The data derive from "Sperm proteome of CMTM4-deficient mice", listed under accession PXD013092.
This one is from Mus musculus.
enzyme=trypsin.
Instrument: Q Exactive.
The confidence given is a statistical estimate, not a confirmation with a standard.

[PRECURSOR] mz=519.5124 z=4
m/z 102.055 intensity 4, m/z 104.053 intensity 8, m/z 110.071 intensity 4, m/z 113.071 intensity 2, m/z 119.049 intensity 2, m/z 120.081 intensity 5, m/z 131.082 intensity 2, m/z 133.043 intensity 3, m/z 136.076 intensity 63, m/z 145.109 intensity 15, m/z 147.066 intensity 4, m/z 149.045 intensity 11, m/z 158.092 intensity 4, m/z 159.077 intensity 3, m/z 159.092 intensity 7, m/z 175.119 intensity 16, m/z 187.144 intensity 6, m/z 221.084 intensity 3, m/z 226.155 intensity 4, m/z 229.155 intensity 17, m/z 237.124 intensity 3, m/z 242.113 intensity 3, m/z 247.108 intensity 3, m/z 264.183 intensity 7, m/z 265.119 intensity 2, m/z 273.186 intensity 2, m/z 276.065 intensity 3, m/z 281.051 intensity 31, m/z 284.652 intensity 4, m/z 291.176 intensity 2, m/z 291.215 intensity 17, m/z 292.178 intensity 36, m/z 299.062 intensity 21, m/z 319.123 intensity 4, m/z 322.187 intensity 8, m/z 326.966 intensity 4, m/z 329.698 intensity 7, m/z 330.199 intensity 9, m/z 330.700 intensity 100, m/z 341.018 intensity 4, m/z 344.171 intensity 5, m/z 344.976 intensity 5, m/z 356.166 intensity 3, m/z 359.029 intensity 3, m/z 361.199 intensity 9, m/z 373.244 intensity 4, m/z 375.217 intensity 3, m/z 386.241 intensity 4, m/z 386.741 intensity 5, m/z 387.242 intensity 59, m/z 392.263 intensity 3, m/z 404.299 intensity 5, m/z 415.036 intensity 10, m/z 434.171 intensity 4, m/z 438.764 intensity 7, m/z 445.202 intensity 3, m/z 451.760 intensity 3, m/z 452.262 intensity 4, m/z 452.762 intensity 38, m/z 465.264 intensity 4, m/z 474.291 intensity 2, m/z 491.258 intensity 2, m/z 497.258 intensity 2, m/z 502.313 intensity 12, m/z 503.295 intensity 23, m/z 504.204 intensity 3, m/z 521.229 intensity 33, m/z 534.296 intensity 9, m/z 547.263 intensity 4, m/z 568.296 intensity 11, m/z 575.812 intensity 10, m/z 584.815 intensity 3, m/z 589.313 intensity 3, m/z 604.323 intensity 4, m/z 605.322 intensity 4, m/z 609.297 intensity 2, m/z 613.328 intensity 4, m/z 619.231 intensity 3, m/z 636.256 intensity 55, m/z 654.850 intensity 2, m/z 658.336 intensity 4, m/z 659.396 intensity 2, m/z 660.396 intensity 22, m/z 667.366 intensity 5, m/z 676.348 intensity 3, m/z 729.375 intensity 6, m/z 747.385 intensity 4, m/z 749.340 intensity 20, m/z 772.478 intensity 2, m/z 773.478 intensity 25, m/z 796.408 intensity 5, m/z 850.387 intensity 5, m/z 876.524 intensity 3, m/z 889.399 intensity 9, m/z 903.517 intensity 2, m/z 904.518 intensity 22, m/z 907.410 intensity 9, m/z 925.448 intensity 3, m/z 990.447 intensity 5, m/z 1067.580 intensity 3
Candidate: [iTRAQ4plex]-K[iTRAQ4plex]GADIMYTGTLDC[Carbamidomethyl]WR, probability 99%
Chemical formula: C85[13C]6H143N23[15N]2O26S2; Theoretical neutral mass: 2074.0220 Da; Explained intensity: 64%; Cleavages seen: 12 of 14; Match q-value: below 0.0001; Species: Mus musculus; Order not fixed by the main ion series: K1-A3
Peak identities:
y1+ +R	175.119
y2+ +W	361.199
y3+ +C[Carbamidomethyl]	521.229
y4+ +D	636.256
y5+ +L	749.340
y6+ +T	850.387
y7+ +G	907.410
b3++ +[iTRAQ4plex]-K[iTRAQ4plex]GA	273.186
b4+ +D	660.396
b4++	330.700
b5+ +I	773.478
b5++	387.242
b6+ +M	904.518
b6++	452.762
b7+ +Y	1067.580
b7++	534.296
b8++ +T	584.815
b9++ +G	613.328
y1-NH3+	158.092
y2-NH3+	344.171
y3-NH3+	504.204
y4-NH3+	619.231
y7-H2O+	889.399
y7-H2O++	445.202
y8-H2O+	990.447
b2-NH3++	229.155
b3-H2O++	264.183
b4-NH3++	322.187
b8-H2O++	575.812
b9-H2O++	604.323
b10-H2O++	654.850
a6+	876.524
internal TG-CO	131.082
internal TG	159.077
internal YT-CO	237.124
internal YT-H2O	247.108
internal YT	265.119
internal DC[Carbamidomethyl]	276.065
Imm-M	104.053
Imm-C(cam)	133.043
Imm-Y	136.076
Imm-W	159.092
cleaved tag	145.109